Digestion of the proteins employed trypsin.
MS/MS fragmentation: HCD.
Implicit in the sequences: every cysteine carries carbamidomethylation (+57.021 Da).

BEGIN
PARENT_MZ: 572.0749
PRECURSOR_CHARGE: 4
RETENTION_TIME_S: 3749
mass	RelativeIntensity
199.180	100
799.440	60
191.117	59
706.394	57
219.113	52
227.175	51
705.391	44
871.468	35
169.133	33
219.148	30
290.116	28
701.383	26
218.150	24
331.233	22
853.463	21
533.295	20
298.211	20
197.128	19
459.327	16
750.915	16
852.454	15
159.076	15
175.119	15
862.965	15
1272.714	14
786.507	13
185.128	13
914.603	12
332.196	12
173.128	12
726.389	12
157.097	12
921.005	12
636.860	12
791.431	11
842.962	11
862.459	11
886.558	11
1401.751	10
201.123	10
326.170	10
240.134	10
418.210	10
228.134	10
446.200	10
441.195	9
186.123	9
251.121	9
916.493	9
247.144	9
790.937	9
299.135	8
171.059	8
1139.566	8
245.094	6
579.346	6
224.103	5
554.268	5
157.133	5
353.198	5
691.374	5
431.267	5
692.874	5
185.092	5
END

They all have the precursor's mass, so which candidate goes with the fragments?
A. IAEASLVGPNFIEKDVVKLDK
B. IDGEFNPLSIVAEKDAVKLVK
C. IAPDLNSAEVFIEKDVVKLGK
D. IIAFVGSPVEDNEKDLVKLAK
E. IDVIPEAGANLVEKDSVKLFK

Option D.

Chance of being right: 99%
What each peak is:
218.15	y2
331.23	y3
459.33	y4
786.51	y7
914.60	y8
579.35	y10++
1272.71	y11
636.86	y11++
1401.75	y12
701.38	y12++
750.92	y13++
799.44	y14++
533.30	y14+++
842.96	y15++
871.47	y16++
921.01	y17++
227.18	b2
298.21	b3
201.12	y2-NH3
692.87	y12-NH3++
790.94	y14-NH3++
862.46	y16-H2O++
199.18	a2
157.10	int VG
157.13	int IA-CO
169.13	int PV-CO
185.09	int SP
185.13	int IA
191.12	int AF-CO
197.13	int PV
219.11	int AF
219.15	int FV-CO
247.14	int FV
326.17	int PVE
332.20	int IAF
431.27	int IAFV
441.20	int PVED
862.97	y16-H2O++ 13C